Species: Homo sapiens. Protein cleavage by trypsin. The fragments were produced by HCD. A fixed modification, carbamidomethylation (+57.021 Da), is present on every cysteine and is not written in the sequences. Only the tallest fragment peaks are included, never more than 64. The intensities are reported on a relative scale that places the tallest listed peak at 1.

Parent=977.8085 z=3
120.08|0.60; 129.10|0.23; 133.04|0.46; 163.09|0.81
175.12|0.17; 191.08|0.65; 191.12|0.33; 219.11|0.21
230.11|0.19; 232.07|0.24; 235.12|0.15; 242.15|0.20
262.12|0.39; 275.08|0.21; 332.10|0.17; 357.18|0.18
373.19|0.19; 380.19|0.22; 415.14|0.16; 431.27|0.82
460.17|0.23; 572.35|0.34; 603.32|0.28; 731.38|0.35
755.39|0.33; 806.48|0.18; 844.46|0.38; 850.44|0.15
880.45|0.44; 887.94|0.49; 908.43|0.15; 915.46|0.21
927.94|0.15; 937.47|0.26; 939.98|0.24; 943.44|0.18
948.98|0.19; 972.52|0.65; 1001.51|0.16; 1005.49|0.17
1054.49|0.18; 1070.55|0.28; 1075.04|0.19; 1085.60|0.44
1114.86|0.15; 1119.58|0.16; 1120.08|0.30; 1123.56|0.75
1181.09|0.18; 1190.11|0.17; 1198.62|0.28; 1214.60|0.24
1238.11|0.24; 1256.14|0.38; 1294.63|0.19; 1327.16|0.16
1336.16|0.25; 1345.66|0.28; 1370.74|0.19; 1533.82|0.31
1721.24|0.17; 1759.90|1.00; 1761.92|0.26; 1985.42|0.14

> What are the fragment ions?
431.27: y3
603.32: y5
731.38: y6
844.46: y7
972.52: y8
1085.60: y9
1370.74: y12
1533.82: y13
1759.90: y15
880.45: y15(2+)
948.98: y16(2+)
1119.58: y19(2+)
1198.62: y21(2+)
191.08: b1
262.12: b2
129.10: y1-H2O
939.98: y16-H2O(2+)
1190.11: y21-NH3(2+)
163.09: a1
232.07: int. AC
235.12: int. HP
242.15: int. IQ
275.08: int. CN
332.10: int. CNG
380.19: int. IEH
120.08: imm(F)
133.04: imm(C(cam))
1120.08: y19(2+)+i

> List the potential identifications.
[+43.0058]-FACNGTVIEHPEYGEVIQLQGDQRK - 99%

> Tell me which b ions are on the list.
b1 and b2.

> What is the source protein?
Eukaryotic translation initiation factor 1b (EIF1B, O60739), residues 67 to 91; number of other genes with the same peptide: 1.